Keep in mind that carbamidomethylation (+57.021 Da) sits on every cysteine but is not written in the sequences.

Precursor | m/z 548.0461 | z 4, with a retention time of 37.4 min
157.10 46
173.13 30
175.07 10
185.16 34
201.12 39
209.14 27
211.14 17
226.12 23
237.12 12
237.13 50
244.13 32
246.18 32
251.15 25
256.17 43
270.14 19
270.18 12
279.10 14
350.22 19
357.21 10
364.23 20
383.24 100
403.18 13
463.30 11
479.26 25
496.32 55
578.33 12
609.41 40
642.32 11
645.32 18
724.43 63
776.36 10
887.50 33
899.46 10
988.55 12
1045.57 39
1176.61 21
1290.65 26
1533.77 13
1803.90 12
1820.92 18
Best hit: VGVISSIDKNMGTYDIIHVK
Probability correct: 99%
Close rivals: n/a
Formula: C97H161N25O30S | Calculated monoisotopic mass: 2188.1562 Da | Precursor error: -0.4 ppm | Matched intensity: 84% | Organism: Plasmodium falciparum | Residues whose order the peaks leave open: V1-G2, S5-I7, D8-K9, V19-K20
Fragment assignments:
| m/z | ion |
|---|---|
| 157.10 | b2 |
| 173.13 | internal IS-CO |
| 175.07 | internal SS |
| 201.12 | internal IS |
| 209.14 | internal HV-CO |
| 237.13 | internal HV |
| 244.13 | internal DK |
| 246.18 | y2 |
| 251.15 | internal IH |
| 256.17 | b3 |
| 270.18 | internal GVI |
| 279.10 | internal YD |
| 350.22 | internal IHV |
| 357.21 | internal IDK |
| 364.23 | internal IIH |
| 383.24 | y3 |
| 403.18 | internal SSID |
| 463.30 | internal IIHV |
| 479.26 | internal DIIH |
| 496.32 | y4 |
| 609.41 | y5 |
| 724.43 | y6 |
| 887.50 | y7 |
| 988.55 | y8 |
| 1045.57 | y9 |
| 1176.61 | y10 |
| 1290.65 | y11 |
| 1533.77 | y13 |
| 1803.90 | y16-NH3 |
| 1820.92 | y16 |

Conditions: This one is from Plasmodium falciparum 3D7. Experimental condition: strain: 3D7; genotype: PfMed31 HA-tagged; treatment: bait: PfMed31-HA. Proteins were subjected to digestion with trypsin. The measurements were made on Q Exactive.